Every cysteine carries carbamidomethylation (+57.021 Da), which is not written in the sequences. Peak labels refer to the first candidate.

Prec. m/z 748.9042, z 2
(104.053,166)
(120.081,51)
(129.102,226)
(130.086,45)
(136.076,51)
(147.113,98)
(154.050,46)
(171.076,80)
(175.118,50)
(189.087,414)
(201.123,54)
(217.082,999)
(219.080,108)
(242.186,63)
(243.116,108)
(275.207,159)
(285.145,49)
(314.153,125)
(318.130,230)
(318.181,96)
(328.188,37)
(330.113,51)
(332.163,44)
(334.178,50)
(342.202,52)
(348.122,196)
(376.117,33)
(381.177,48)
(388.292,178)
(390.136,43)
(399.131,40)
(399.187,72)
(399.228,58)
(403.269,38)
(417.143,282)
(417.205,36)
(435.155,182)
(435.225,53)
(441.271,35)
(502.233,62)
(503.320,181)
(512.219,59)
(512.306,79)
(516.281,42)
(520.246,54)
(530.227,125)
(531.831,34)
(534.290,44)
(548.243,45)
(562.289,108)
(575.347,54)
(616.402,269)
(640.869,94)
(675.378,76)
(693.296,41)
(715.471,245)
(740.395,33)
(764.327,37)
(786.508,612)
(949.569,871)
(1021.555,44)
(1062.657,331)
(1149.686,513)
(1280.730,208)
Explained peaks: 104.053 (immonium M) | 129.102 (y1-H2O) | 130.086 (y1-NH3) | 136.076 (immonium Y) | 147.113 (y1) | 189.087 (a2) | 201.123 (internal-SL) | 217.082 (b2) | 219.080 (internal-MS) | 242.186 (internal-LK) | 275.207 (y2) | 314.153 (internal-MSL-H2O) | 328.188 (internal-VLD) | 330.113 (b3-H2O) | 332.163 (internal-MSL) | 334.178 (internal-YAV) | 342.202 (internal-LDL) | 348.122 (b3) | 388.292 (y3) | 417.143 (b4-H2O) | 435.155 (b4) | 435.225 (internal-SLYA) | 441.271 (internal-VLDL) | 503.320 (y4) | 520.246 (a5) | 530.227 (b5-H2O) | 531.831 (y9^2) | 548.243 (b5) | 575.347 (y10^2) | 616.402 (y5) | 640.869 (y11^2) | 693.296 (b6-H2O) | 715.471 (y6) | 740.395 (p-NH3^2) | 764.327 (b7-H2O) | 786.508 (y7) | 949.569 (y8) | 1062.657 (y9) | 1149.686 (y10) | 1280.730 (y11)
Likeliest peptide: SEMSLYAVLDLKK - 0.99
Modified residues: none | Calculated mass: 1495.7956 Da | Mass error: -1.2 ppm | Backbone bonds with an ion: 11 of 12

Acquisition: Experimental condition: run type: standard. The fragmentation method was HCD. These are synthetic peptides, not a digest.